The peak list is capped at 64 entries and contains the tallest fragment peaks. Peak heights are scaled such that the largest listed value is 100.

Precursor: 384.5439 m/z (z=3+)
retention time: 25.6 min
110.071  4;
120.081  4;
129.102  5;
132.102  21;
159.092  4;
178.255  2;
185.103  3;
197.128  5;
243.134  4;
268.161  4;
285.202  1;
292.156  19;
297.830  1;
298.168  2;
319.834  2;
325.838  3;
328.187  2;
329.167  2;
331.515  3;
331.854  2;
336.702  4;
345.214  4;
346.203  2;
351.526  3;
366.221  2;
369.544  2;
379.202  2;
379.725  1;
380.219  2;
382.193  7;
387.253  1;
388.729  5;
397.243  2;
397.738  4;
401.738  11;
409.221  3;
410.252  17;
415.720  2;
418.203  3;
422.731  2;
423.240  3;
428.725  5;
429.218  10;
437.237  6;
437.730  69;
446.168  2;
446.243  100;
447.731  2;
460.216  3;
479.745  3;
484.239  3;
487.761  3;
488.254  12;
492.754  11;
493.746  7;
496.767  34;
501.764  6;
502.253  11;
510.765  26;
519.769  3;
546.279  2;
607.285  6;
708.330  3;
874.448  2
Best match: KRFTRSDEL
Probability correct: 98%
Mods: none; Calculated monoisotopic mass: 1150.6095 Da; Intensity explained: 54%; Bond coverage: 5 of 8; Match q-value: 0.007; Precursor neutral mass: 1150.610 Da; Stretches of unproven order: K1-R2, F3-R5
Annotation:
132.102 → y(1)
285.202 → b(2)
345.214 → b(5)(2+)
388.729 → b(6)(2+)
446.243 → b(7)(2+)
510.765 → b(8)(2+)
243.134 → y(2)-H2O
336.702 → b(5)-NH3(2+)
379.725 → b(6)-H2O(2+)
380.219 → b(6)-NH3(2+)
874.448 → b(7)-NH3
437.237 → b(7)-H2O(2+)
437.730 → b(7)-NH3(2+)
501.764 → b(8)-H2O(2+)
502.253 → b(8)-NH3(2+)
460.216 → int TRSD
120.081 → immonium F

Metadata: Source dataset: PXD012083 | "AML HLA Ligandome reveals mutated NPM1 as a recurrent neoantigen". The sample was obtained from Homo sapiens. Keep in mind that nobody digested this sample with a protease before measuring it. Acquired with HCD fragmentation.